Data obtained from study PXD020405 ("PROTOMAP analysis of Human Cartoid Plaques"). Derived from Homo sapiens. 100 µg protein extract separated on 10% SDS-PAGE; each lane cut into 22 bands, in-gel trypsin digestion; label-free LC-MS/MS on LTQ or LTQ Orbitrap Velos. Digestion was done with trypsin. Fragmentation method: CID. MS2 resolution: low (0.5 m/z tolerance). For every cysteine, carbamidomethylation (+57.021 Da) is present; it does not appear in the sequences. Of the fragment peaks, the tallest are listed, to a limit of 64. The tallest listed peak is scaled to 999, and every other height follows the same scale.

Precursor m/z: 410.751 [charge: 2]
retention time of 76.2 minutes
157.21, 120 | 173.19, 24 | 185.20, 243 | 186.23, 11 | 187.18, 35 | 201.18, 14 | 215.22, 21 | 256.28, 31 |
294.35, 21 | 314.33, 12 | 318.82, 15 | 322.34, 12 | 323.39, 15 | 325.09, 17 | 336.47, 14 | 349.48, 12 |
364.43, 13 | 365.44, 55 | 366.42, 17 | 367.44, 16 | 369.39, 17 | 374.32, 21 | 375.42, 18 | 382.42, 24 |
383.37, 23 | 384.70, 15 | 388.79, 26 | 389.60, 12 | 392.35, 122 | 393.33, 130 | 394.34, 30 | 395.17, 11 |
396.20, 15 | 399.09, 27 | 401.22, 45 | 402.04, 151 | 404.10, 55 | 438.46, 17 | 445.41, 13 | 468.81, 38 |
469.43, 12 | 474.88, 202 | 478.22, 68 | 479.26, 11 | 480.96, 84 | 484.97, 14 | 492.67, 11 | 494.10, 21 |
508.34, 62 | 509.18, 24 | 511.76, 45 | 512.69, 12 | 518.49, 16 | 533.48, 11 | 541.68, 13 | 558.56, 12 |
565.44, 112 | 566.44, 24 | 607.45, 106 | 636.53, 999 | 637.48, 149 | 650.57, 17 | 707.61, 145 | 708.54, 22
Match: IAKDVFK [fair, 80%] / LKADVFK [speculative, 10%]
Peaks accounted for, taking the likeliest candidate:
a_2: 157.21
b_2: 185.20
y_2: 294.35
y_3: 393.33
y_3 M+1: 394.34
precursor-H2O(2+): 402.04
y_4: 508.34
y_4 M+1: 509.18
y_5: 636.53
y_5 M+1: 637.48
y_6: 707.61
y_6 M+1: 708.54